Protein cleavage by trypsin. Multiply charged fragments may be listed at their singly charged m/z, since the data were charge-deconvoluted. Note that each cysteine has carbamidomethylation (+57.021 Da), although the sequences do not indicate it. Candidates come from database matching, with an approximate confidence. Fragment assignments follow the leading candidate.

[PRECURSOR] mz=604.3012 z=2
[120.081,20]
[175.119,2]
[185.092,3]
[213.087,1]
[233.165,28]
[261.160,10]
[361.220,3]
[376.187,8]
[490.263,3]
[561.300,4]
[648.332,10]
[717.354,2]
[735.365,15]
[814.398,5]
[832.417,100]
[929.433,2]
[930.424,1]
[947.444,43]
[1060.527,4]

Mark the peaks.
175.119 (y1 +R), 361.220 (y3 +SV), 490.263 (y4 +E), 561.300 (y5 +A), 648.332 (y6 +S), 735.365 (y7 +S), 832.417 (y8 +P), 947.444 (y9 +D), 1060.527 (y10 +L), 261.160 (b2 +FL), 376.187 (b3 +D), 717.354 (y7-H2O), 929.433 (y9-H2O), 930.424 (y9-NH3), 233.165 (a2), 185.092 (internal-PS), 213.087 (internal-DP), 120.081 (imm F)

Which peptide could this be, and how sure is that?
{"FLDPSSAESVR": 0.99}

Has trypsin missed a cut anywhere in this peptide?
Missed cleavages: none.

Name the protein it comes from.
Cullin-2 (LOC113502276, A0A7E5WGP3, Trichoplusia ni), residues 268 to 278.

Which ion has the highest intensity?
At m/z 832.417 the ion is y8, which denotes the last 8 residues (PSSAESVR), charge 1+.